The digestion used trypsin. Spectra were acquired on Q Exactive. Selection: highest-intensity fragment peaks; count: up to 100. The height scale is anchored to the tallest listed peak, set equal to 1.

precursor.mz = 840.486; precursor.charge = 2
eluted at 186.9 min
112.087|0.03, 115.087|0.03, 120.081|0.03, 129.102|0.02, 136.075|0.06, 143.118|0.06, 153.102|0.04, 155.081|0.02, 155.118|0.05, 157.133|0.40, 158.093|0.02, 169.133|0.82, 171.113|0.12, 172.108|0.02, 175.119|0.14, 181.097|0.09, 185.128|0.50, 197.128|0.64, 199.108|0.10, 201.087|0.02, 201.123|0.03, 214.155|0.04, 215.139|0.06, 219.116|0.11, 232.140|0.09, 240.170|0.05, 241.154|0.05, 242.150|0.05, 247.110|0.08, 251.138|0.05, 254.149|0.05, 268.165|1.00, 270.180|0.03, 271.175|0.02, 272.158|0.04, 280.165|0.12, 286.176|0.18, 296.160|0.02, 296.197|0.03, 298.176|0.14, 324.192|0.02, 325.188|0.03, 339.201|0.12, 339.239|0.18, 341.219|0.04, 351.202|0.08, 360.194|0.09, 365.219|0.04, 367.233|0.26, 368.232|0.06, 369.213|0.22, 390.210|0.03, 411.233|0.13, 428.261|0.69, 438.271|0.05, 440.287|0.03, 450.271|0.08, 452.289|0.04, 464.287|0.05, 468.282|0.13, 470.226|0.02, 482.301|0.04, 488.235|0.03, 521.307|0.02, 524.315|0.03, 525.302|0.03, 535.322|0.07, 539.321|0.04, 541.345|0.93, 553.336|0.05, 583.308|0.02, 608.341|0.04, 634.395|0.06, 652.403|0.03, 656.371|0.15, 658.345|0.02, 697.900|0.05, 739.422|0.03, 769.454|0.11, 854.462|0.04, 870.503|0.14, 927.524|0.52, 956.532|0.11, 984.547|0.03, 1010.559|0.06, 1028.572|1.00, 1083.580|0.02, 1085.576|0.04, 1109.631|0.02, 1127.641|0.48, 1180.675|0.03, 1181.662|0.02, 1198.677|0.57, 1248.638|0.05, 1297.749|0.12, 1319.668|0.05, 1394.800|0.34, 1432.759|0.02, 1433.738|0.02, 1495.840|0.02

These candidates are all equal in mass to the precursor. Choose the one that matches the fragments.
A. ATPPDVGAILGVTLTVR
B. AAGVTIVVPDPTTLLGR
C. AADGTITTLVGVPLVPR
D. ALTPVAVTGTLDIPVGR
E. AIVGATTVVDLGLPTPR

D, i.e. ALTPVAVTGTLDIPVGR.

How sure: near certain
Peaks accounted for:
- y1, 175.119
- y2, 232.140
- y4, 428.261
- y5, 541.345
- y6, 656.371
- y7, 769.454
- y8, 870.503
- y9, 927.524
- y10, 1028.572
- y11, 1127.641
- y12, 1198.677
- y13, 1297.749
- y14, 1394.800
- y14^2, 697.900
- y15, 1495.840
- b2, 185.128
- b3, 286.176
- b5, 482.301
- b6, 553.336
- b7, 652.403
- y1-NH3, 158.093
- y4-NH3, 411.233
- y5-NH3, 524.315
- y10-H2O, 1010.559
- y11-H2O, 1109.631
- y12-H2O, 1180.675
- y15-H2O^2, 739.422
- b3-H2O, 268.165
- b4-H2O, 365.219
- b5-H2O, 464.287
- b6-H2O, 535.322
- b7-H2O, 634.395
- a2, 157.133
- internal-VA-CO, 143.118
- internal-PV-CO, 169.133
- internal-VA, 171.113
- internal-TP-H2O, 181.097
- internal-PV, 197.128
- internal-TP, 199.108
- internal-VT, 201.123
- internal-LT, 215.139
- internal-PVG, 254.149
- internal-VAV, 270.180
- internal-AVT, 272.158
- internal-TPV-H2O, 280.165
- internal-TPV, 298.176
- internal-PVAV, 367.233
- internal-TPVA, 369.213
- internal-PVAVT, 468.282
- internal-PVAVTG, 525.302
- imm. R-NH3, 112.087